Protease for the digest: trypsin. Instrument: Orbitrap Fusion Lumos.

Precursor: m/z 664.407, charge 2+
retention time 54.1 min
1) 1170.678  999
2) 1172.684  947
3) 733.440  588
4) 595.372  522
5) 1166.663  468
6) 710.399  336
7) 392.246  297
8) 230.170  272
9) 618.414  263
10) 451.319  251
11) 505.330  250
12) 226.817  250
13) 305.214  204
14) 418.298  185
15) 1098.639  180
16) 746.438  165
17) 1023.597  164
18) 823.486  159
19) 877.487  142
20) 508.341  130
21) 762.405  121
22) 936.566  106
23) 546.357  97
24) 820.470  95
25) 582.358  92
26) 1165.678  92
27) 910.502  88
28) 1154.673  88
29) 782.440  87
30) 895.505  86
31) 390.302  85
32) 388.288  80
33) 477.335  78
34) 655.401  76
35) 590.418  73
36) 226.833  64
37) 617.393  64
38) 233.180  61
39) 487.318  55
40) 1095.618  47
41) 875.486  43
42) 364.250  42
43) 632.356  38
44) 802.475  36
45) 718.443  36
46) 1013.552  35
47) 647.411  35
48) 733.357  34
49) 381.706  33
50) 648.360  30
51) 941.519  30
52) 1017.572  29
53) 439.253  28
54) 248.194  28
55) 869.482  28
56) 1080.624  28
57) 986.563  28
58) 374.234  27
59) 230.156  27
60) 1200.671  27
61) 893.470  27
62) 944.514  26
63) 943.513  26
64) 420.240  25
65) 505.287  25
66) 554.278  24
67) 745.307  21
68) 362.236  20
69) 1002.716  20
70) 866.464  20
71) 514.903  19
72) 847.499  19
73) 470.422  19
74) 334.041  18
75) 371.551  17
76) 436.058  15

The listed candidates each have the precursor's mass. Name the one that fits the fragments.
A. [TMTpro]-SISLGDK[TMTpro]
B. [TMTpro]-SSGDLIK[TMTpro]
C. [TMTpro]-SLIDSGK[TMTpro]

Option C. Series b and y, matched ions: 6 for A, 4 for B and 12 for C.

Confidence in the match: 0.95
Marked peaks: whole tag at 305.21, a1 at 364.25, b1 at 392.25, y1 at 451.32, a2 at 477.34, b2-H2O at 487.32, b2 at 505.33, y2 at 508.34, a3 at 590.42, y3 at 595.37, b3 at 618.41, parent-H2O(2+) at 655.40, y4 at 710.40, b4 at 733.44, b5 at 820.47, y5 at 823.49, b6 at 877.49, y6 at 936.57